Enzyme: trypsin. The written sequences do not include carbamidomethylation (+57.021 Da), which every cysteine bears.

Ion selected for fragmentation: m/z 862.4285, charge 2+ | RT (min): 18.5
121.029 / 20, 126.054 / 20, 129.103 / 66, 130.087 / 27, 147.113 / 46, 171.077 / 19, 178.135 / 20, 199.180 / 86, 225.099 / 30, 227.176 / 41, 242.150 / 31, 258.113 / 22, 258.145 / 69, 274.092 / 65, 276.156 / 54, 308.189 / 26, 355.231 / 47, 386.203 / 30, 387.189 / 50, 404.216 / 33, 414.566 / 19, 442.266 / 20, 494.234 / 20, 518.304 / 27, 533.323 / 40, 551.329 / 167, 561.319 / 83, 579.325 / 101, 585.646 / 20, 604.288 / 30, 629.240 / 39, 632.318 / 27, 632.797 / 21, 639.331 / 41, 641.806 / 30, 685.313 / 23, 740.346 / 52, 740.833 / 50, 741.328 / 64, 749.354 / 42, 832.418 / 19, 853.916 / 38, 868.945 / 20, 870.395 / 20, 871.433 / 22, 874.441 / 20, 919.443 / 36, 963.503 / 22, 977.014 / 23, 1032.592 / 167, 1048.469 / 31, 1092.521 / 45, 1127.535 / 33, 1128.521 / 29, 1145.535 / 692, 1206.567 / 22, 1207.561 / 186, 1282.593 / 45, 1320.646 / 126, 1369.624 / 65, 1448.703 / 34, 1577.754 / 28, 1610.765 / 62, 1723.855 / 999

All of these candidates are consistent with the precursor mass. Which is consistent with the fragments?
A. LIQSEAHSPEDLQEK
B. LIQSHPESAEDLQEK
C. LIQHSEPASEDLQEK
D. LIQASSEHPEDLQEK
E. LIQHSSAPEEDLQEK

Option B, LIQSHPESAEDLQEK. b and y ions matched to peaks: 20 for A, 25 for B, 20 for C, 17 for D and 20 for E.

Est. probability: 99%
Ions assigned: 147.113 = y1, 276.156 = y2, 404.216 = y3, 632.318 = y5, 832.418 = y7, 919.443 = y8, 1048.469 = y9, 1145.535 = y10, 1282.593 = y11, 641.806 = y11 2+, 1369.624 = y12, 685.313 = y12 2+, 749.354 = y13 2+, 1610.765 = y14, 227.176 = b2, 355.231 = b3, 442.266 = b4, 579.325 = b5, 963.503 = b9, 1092.521 = b10, 1207.561 = b11, 604.288 = b11 2+, 1320.646 = b12, 1448.703 = b13, 1577.754 = b14, 129.103 = y1-H2O, 130.087 = y1-NH3, 258.145 = y2-H2O, 386.203 = y3-H2O, 387.189 = y3-NH3, 1127.535 = y10-H2O, 1128.521 = y10-NH3, 632.797 = y11-H2O 2+, 740.346 = y13-H2O 2+, 740.833 = y13-NH3 2+, 561.319 = b5-H2O, 874.441 = b8-H2O, 199.180 = a2, 551.329 = a5, 853.916 = precursor-NH3 2+, 1723.855 = precursor, 225.099 = int SH, 242.150 = int IQ, 629.240 = int PESAED, 741.328 = y13-NH3 2+ isotope